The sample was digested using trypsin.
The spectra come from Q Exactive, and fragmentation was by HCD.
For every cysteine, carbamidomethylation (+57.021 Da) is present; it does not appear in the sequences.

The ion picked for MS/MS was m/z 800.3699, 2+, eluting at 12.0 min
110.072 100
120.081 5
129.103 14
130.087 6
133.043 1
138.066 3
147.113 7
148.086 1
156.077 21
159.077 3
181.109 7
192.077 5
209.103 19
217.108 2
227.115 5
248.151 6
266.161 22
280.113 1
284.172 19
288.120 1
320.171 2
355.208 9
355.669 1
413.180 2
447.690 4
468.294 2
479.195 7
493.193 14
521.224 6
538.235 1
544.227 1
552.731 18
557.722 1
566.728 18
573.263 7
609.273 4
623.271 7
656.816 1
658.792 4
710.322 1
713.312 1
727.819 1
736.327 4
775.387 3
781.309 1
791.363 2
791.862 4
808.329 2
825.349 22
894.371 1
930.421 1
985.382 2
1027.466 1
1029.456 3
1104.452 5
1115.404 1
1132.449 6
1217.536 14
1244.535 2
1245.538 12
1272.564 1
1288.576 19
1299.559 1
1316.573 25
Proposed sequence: TGEERHDCFLAHK [99%]
Theoretical neutral mass: 1598.7260 Da
Error: -0.5 ppm
Matched intensity: 78%
Backbone bonds with an ion: 10 of 12
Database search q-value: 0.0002
Neutral mass: 1598.725 Da
Annotation: imm(H) at 110.072, imm(F) at 120.081, y1-H2O at 129.103, y1-NH3 at 130.087, imm(C(cam)) at 133.043, y1 at 147.113, b2 at 159.077, internal AH-CO at 181.109, internal AH at 209.103, y2-H2O at 266.161, y2 at 284.172, b3 at 288.120, y3 at 355.208, b6 2+ at 355.669, b7 2+ at 413.180, y4 at 468.294, b8 2+ at 493.193, internal ERHD at 538.235, b9-H2O 2+ at 557.722, b9 2+ at 566.728, b5 at 573.263, b10 2+ at 623.271, y10 2+ at 656.816, b11 2+ at 658.792, b6 at 710.322, y6 at 775.387, parent-H2O 2+ at 791.363, parent-NH3 2+ at 791.862, b7-NH3 at 808.329, b7 at 825.349, b8 at 985.382, a9 at 1104.452, b9 at 1132.449, a10 at 1217.536, b10 at 1245.538, a11 at 1288.576, b11 at 1316.573